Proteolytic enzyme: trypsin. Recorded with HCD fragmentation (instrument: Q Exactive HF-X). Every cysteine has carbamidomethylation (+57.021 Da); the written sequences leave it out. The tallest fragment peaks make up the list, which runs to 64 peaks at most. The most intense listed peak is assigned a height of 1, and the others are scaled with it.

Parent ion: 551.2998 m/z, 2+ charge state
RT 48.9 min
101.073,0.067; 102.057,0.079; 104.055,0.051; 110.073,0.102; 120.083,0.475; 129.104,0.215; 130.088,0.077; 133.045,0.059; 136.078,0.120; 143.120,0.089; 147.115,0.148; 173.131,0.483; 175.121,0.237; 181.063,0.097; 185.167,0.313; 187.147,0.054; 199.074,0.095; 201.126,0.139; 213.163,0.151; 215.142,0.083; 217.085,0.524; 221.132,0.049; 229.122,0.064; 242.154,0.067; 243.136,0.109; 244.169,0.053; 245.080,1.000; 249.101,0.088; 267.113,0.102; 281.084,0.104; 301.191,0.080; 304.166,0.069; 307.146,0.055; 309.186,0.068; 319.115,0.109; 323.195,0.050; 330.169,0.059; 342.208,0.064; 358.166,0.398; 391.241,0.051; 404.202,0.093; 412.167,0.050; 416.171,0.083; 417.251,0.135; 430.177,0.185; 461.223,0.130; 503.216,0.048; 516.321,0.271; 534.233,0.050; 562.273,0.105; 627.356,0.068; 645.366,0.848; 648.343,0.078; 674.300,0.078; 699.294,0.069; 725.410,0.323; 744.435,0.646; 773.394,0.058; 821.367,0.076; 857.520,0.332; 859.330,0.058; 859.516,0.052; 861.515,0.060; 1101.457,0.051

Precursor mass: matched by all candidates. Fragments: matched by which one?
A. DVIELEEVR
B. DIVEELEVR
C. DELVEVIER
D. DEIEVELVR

C

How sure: near certain, 99%
Marked peaks: 245.080 (b2), 645.366 (y5), 744.435 (y6), 217.085 (a2), 358.166 (b3), 857.520 (y7), 185.167 (internal LV-CO), 516.321 (y4), 175.121 (y1), 213.163 (internal LV), 201.126 (internal VE-CO), 417.251 (y3), 243.136 (internal EL), 215.142 (internal EL-CO), 102.057 (immonium E), 304.166 (y2), 627.356 (y5-H2O), 229.122 (internal VE), 342.208 (internal ELV), 330.169 (a3)